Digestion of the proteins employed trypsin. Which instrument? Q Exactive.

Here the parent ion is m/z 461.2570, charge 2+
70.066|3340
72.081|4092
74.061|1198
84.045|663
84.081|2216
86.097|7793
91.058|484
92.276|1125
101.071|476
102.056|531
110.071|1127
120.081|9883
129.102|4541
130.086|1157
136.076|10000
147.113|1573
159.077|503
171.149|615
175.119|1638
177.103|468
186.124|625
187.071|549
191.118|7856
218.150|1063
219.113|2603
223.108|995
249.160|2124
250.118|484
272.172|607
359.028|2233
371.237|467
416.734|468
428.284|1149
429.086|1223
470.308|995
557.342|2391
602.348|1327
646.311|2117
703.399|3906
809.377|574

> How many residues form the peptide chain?
Residue count: 9.

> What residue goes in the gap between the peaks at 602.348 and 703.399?
The observed gap, 101.051, agrees with the residue mass of threonine (T), 101.048.

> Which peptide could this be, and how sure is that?
AFTSSPIAK (0.98)

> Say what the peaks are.
Imm-F (120.081), a2 (191.118), Imm-L/I (86.097), y1-H2O (129.102), y7 (703.399), Imm-P (70.066), b2 (219.113), Imm-K-NH3 (84.081), y5-H2O++ (249.160), y1 (147.113), y6 (602.348), Imm-T (74.061), y1-NH3 (130.086), y4 (428.284), y2 (218.150), y8-H2O++ (416.734)